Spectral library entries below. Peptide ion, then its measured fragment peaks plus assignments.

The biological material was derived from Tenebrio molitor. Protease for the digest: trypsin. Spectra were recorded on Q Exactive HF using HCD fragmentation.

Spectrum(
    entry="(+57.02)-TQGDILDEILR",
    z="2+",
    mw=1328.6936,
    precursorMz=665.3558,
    MZ=[113.071, 115.948, 119.082, 120.081, 123.080, 131.071, 131.081, 131.093, 132.065, 132.076, 133.086, 141.066, 143.106, 158.092, 175.119, 176.103, 177.087, 177.112, 195.076, 198.087, 200.139, 214.119, 224.102, 230.114, 242.113, 243.108, 259.139, 269.124, 287.134, 288.201, 302.563, 324.083, 327.178, 344.155, 353.108, 358.161, 369.177, 401.286, 414.156, 448.339, 459.182, 496.265, 512.321, 530.329, 552.333, 572.267, 577.314, 625.819, 638.828, 643.290, 645.355, 646.370, 647.303, 648.312, 683.333, 758.440, 871.523, 986.549, 1025.556, 1043.572, 1100.594, 1101.575, 1154.605, 1171.632],
    rel=[6, 4, 4, 4, 3, 3, 46, 2, 3, 3, 28, 8, 2, 5, 14, 47, 3, 8, 6, 3, 2, 3, 4, 3, 15, 3, 6, 4, 20, 6, 5, 5, 5, 4, 4, 3, 4, 9, 6, 3, 9, 5, 2, 24, 3, 3, 7, 7, 2, 3, 24, 7, 3, 3, 2, 42, 30, 15, 2, 100, 6, 2, 16, 11],
    label=["", "", "", "", "", "", "a1", "", "", "", "", "", "", "y1-NH3", "y1", "", "", "", "", "", "", "", "", "", "", "", "a2", "b2-H2O", "b2", "y2", "", "", "", "b3", "", "int LDE", "", "y3", "", "", "b4", "", "y4-H2O", "y4", "", "b5", "y10-H2O^2+", "", "", "", "y5", "", "", "", "", "y6", "y7", "y8", "y9-H2O", "y9", "", "", "y10-NH3", "y10"]
)
P(correct): 90%